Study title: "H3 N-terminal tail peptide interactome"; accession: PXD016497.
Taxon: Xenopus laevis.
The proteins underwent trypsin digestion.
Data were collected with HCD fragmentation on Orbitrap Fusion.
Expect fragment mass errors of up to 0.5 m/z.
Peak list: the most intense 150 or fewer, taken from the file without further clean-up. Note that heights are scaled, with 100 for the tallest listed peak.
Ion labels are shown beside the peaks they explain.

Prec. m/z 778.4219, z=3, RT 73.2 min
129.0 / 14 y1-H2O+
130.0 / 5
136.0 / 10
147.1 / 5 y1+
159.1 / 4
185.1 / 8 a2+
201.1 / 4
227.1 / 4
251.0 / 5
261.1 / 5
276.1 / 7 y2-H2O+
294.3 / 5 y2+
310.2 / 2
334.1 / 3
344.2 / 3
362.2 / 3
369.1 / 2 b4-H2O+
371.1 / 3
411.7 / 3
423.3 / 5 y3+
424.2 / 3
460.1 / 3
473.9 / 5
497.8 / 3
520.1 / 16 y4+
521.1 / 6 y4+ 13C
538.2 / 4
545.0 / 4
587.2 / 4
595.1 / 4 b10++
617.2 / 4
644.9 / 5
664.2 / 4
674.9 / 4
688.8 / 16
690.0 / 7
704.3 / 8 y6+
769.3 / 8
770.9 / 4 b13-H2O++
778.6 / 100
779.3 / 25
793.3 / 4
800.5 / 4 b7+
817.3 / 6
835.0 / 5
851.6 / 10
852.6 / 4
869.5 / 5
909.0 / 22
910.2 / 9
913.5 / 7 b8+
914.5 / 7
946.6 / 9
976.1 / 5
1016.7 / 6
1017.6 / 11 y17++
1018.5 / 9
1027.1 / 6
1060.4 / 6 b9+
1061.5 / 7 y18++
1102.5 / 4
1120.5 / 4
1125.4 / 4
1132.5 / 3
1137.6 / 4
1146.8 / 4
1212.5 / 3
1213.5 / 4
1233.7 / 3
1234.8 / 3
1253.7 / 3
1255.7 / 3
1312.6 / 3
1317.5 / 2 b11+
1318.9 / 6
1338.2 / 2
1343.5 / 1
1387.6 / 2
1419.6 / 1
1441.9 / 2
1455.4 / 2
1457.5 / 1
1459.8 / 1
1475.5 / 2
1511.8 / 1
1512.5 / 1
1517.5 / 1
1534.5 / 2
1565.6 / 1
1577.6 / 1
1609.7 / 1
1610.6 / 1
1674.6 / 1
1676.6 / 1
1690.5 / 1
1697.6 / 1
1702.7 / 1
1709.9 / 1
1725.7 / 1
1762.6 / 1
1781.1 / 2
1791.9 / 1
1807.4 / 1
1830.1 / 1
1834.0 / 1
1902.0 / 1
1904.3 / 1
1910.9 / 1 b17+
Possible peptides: {"VISSRQEIFQEQLAAIPEFK": "almost certain"}
Monoisotopic mass: 2332.2427 Da | Explained intensity: 22% | Backbone bonds with an ion: 12 of 19 | Neutral mass: 2332.244 Da